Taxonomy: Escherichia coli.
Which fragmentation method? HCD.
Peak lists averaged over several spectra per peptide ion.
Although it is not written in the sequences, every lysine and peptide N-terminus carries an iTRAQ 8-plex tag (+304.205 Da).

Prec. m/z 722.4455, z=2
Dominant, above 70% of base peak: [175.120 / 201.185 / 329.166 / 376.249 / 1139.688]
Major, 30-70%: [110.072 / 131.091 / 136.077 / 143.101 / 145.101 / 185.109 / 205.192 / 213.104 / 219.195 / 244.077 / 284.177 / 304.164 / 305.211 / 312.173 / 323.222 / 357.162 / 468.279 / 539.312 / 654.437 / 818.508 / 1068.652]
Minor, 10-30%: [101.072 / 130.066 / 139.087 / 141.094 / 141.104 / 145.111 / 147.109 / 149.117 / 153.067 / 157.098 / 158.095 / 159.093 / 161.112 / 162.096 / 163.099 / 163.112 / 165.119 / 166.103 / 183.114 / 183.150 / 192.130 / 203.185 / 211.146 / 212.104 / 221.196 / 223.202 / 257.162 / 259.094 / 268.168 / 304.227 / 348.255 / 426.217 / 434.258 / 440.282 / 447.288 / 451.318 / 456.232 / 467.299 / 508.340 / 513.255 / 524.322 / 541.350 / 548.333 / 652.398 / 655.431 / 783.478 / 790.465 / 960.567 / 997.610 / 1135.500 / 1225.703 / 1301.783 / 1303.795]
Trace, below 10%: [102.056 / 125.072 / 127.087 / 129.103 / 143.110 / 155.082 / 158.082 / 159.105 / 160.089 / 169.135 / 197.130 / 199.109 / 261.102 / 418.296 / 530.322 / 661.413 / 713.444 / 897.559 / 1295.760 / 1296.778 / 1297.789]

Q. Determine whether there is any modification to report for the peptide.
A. No, none.

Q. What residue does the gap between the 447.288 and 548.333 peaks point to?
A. The gap comes to 101.045. The residue that fits is threonine (T), residue mass 101.048.

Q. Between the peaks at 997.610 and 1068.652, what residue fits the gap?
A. That is a gap of 71.042, so it matches alanine (A) (residue mass 71.037).

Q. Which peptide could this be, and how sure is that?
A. AATIELGPLVR (firm, 99%)

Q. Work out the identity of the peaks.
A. 102.056: Imm-E, 158.095: y1-NH3, 175.120: y1, 257.162: y2-NH3, 305.211: intact tag, 348.255: a1, 376.249: b1, 440.282: y8-NH3++, 447.288: b2, 467.299: y4-NH3, 524.322: y5-NH3, 530.322: b3-H2O, 541.350: y5, 548.333: b3, 654.437: y6, 655.431: y6 13C, 661.413: b4, 713.444: parent-H2O++, 783.478: y7, 790.465: b5, 960.567: b7, 997.610: y9, 1068.652: y10

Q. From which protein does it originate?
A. Probable protein adenylyltransferase Fic (fic, P20605), residues 44 to 54.

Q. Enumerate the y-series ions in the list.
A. y1, y5, y6, y7, y9 and y10.

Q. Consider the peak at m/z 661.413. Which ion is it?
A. The identity of the m/z 661.413 peak is b4: the first 4 residues (AATI), charge 1+.

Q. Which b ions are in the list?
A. b1, b2, b3, b4, b5 and b7.